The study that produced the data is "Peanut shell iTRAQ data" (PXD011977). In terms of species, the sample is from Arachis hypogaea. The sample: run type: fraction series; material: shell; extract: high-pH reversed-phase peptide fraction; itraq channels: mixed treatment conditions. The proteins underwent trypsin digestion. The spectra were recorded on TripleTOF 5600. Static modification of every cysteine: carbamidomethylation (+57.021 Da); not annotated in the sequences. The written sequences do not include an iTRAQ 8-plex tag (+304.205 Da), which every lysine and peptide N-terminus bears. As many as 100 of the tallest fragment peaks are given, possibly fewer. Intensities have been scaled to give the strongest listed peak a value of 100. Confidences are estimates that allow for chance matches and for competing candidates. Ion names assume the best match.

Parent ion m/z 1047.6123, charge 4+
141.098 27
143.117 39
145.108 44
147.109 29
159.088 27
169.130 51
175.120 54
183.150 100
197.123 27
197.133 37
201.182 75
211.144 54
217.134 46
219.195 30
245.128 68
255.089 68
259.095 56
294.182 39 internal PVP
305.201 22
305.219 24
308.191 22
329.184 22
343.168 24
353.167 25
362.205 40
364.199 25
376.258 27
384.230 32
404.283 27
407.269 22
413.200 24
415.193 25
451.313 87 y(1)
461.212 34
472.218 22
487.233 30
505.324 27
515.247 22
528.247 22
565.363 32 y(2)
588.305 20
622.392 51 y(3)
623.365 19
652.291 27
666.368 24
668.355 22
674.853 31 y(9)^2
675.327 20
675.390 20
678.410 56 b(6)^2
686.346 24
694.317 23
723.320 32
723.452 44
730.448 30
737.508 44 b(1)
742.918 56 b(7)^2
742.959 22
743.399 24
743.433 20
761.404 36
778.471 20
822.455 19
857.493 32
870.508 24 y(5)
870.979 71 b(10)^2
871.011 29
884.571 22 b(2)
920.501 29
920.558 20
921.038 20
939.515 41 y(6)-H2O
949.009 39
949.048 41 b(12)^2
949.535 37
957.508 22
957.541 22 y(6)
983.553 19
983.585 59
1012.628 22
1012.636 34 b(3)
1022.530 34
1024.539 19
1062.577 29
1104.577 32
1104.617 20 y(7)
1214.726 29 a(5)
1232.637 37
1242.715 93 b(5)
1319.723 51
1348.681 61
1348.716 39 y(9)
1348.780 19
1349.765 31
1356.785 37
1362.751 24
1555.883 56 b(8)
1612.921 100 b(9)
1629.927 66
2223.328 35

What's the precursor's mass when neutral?
From (m/z − 1.00728) × 4 we get 4186.420 Da.

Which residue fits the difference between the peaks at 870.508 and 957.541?
A residue mass of 87.032, that of serine (S), matches the observed gap of 87.033.

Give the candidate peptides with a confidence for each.
* KFQTEIEAGQVGINVPIPVPLPFFSFTGNK (almost certain, 99%)

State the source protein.
methylmalonate-semialdehyde dehydrogenase (CoA acylating) (Ahy_B03g063331, A0A444ZX37), residues 462 to 491 (shared; other genes: 1).

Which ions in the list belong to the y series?
y1, y2, y3, y5, y6, y7 and y9.